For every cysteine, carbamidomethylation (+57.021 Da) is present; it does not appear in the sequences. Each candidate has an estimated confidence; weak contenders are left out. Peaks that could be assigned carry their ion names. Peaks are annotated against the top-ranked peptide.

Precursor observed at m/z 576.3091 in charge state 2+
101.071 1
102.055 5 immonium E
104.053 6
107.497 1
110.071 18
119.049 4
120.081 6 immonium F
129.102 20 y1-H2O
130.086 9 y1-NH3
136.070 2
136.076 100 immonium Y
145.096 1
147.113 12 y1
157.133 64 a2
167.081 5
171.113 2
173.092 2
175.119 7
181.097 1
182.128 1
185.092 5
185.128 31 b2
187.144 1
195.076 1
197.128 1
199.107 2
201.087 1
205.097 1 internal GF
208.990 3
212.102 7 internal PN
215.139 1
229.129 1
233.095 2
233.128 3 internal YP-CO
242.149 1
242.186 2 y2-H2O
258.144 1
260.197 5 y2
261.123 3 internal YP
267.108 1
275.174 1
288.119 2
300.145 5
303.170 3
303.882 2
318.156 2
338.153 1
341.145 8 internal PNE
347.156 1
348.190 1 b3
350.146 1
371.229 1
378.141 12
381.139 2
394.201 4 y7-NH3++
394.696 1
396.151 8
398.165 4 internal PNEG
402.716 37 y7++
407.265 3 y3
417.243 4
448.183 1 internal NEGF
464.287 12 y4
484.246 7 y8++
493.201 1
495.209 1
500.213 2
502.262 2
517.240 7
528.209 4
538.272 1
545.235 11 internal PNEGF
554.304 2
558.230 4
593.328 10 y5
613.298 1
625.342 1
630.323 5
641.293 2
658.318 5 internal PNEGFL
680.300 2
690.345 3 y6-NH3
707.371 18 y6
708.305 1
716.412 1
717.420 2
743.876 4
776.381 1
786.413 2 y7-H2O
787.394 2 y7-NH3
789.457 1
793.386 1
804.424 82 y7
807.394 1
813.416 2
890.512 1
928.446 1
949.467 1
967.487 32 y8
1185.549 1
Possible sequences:
  AIYPNEGFLK, 99%
Modifications: none | Chemical formula: C55H82N12O15 | Monoisotopic mass: 1150.6023 Da | Bond coverage: 8 of 9 | From protein: Serine/threonine/tyrosine-interacting-like protein 2 (STYXL2, Q5VZP5) | Residues: 260-269 | Organism: Homo sapiens | Neutral mass: 1150.604 Da

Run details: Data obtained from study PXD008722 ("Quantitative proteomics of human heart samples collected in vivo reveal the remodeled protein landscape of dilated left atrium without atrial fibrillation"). Biological source: Homo sapiens. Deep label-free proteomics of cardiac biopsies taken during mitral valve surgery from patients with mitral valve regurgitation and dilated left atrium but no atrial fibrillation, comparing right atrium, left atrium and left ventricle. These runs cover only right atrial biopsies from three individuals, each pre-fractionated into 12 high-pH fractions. Conditions of this sample: material: right atrium biopsy; clinical group: mitral valve regurgitation; fraction: 7. The protease used was trypsin. Which instrument and fragmentation? Q Exactive and HCD.